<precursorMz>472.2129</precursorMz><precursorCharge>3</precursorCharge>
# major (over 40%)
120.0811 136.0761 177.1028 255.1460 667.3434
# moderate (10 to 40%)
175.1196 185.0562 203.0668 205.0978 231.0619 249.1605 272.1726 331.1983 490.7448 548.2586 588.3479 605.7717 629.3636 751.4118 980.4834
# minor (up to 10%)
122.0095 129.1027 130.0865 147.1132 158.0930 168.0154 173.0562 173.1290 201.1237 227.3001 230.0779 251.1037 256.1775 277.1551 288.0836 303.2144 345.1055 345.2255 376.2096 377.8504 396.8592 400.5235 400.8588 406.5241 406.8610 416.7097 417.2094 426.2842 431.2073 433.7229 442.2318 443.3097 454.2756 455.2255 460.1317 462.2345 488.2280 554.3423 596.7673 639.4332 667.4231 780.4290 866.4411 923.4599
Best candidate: GFDDGGDYDGIRK
P(correct): 99%
Calculated mass: 1413.6161 Da | Explained intensity: 58% | Neutral mass: 1413.617 Da
Ion assignments: 120.0811 -> Imm-F | 129.1027 -> y1-H2O+ | 130.0865 -> y1-NH3+ | 136.0761 -> Imm-Y | 147.1132 -> y1+ | 173.0562 -> int(DG) | 177.1028 -> a2+ | 203.0668 -> int(DD-CO) | 205.0978 -> b2+ | 230.0779 -> int(DGG) | 231.0619 -> int(DD) | 288.0836 -> int(DDG) | 303.2144 -> y2+ | 345.1055 -> int(DDGG) | 376.2096 -> y6++ | 433.7229 -> y7++ | 462.2345 -> y8++ | 490.7448 -> y9++ | 548.2586 -> y10++ | 588.3479 -> y5+ | 596.7673 -> y11-H2O++ | 605.7717 -> y11++ | 751.4118 -> y6+ | 866.4411 -> y7+ | 923.4599 -> y8+ | 980.4834 -> y9+

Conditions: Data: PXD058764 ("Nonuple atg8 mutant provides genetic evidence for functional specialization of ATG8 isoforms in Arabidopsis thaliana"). The analysed material came from Arabidopsis thaliana. The study tests whether the nine ATG8 isoforms of Arabidopsis thaliana have specialised functions, using a nonuple atg8 mutant complemented with single isoforms. Proximity labelling proteomics (TurboID fused to ATG8A or ATG8H, with TurboID alone as control) in seedlings under nitrogen starvation or control medium identifies isoform-specific interactors. The sample: strain: Col-0; material: seedlings, 7-day-old; extract: streptavidin pull-down of biotinylated proteins, on-bead trypsin digest. Enzyme: trypsin. Instrument and fragmentation method: Orbitrap Exploris 480, HCD.